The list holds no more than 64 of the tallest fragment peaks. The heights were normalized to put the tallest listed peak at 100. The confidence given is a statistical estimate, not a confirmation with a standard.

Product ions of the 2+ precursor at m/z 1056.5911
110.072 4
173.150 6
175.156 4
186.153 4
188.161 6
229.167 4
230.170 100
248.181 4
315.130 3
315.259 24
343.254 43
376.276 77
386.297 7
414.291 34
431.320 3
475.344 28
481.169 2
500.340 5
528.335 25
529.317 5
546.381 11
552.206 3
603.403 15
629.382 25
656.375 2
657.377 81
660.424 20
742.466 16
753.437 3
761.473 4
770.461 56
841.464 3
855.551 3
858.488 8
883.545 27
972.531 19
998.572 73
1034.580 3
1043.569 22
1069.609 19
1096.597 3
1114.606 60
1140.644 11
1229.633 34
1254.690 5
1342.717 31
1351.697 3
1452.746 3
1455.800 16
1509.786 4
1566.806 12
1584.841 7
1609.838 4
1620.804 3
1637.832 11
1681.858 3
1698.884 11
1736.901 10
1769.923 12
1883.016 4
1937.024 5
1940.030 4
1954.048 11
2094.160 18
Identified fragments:
- 230.170: tag ion
- 315.130: internal ANE
- 315.259: a(1)
- 343.254: b(1)
- 376.276: y(1)
- 386.297: a(2)
- 414.291: b(2)
- 475.344: y(2)
- 500.340: a(3)
- 528.335: b(3)
- 546.381: y(3)
- 603.403: y(4)
- 629.382: a(4)
- 657.377: b(4)
- 660.424: y(5)
- 742.466: a(5)
- 753.437: b(5)-NH3
- 761.473: y(6)
- 770.461: b(5)
- 841.464: y(7)-NH3
- 855.551: a(6)
- 858.488: y(7)
- 883.545: b(6)
- 972.531: y(8)
- 998.572: b(7)
- 1043.569: y(9)
- 1069.609: b(8)
- 1096.597: y(10)-H2O
- 1114.606: y(10)
- 1140.644: b(9)
- 1229.633: y(11)
- 1254.690: b(10)
- 1342.717: y(12)
- 1351.697: b(11)
- 1452.746: b(12)
- 1455.800: y(13)
- 1509.786: b(13)
- 1566.806: b(14)
- 1584.841: y(14)
- 1609.838: a(15)
- 1620.804: b(15)-NH3
- 1637.832: b(15)
- 1681.858: y(15)-NH3
- 1698.884: y(15)
- 1736.901: b(16)
- 1769.923: y(16)
Top hit: [+229.1629]-LANEILDAANN[-17.0265]TGGAVK[+229.1629]
Conf.: 90%
Modified residues: a TMT 6/10/11-plex tag on the N-terminus, ammonia loss on N11 and a TMT 6/10/11-plex tag on K17
Calculated mass: 2111.1628 Da
Share of listed intensity explained: 92%
Protein: Small ribosomal subunit protein uS7 (rpsG, P66615)
Location: 120-136
Organism: Staphylococcus aureus
Order taken from the database: none

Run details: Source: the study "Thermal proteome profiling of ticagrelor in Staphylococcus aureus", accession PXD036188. The sample material stems from Staphylococcus aureus. Sample details: tmt mix: ticagrelor doses and temperatures (2D thermal proteome profiling). Peptides were produced with trypsin as the protease. Instrument of acquisition: Q Exactive.